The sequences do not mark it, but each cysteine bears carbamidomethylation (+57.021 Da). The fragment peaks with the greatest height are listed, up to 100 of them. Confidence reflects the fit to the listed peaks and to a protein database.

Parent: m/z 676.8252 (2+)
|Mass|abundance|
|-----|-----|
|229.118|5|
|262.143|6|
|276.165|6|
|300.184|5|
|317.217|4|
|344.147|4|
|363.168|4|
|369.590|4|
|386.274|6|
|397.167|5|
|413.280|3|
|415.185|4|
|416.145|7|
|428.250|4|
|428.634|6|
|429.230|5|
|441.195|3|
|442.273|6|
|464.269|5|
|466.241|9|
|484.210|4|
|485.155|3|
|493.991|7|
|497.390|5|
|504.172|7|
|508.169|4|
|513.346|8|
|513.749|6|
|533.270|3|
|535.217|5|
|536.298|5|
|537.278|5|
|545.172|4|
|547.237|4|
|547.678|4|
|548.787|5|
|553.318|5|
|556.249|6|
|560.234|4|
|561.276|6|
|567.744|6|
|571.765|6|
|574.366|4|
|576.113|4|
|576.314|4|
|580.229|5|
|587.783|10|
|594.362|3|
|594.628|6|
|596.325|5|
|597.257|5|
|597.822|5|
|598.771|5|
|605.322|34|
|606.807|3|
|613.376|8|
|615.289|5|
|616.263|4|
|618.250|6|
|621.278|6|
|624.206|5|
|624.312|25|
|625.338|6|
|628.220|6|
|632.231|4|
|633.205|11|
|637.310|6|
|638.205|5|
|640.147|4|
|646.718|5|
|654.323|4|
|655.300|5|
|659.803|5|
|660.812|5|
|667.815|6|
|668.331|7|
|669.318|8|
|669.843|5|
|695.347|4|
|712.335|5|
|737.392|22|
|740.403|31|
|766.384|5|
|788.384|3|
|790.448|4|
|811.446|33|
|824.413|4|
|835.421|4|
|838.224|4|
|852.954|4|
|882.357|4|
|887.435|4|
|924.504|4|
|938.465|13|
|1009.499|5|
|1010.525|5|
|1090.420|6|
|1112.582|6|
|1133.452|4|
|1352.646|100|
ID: LN(deam)DANSLSAGFSR - 98%
Modified residues: deamidation on N2 | Theoretical neutral mass: 1351.6368 Da | Intensity explained: 29% | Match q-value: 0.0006 | Protein: TonB-dependent receptor (CCNA_00858, A0A0H3C6P3) | Protein positions: 480-492 | Precursor neutral mass: 1351.636 Da
Assigned peaks:
b2	229.118
b3	344.147
b4-H2O	397.167
b4	415.185
y4	466.241
y5	537.278
b6	616.263
y6	624.312
parent-H2O++	667.815
y7	737.392
y8	824.413
y9	938.465
y10	1009.499
parent	1352.646

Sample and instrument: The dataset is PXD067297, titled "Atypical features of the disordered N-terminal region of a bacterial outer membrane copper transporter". Biological source: Caulobacter vibrioides NA1000. Conditions of this sample: strain: NA1000; medium: PYE. Digestion: trypsin. Acquisition was done on timsTOF Pro.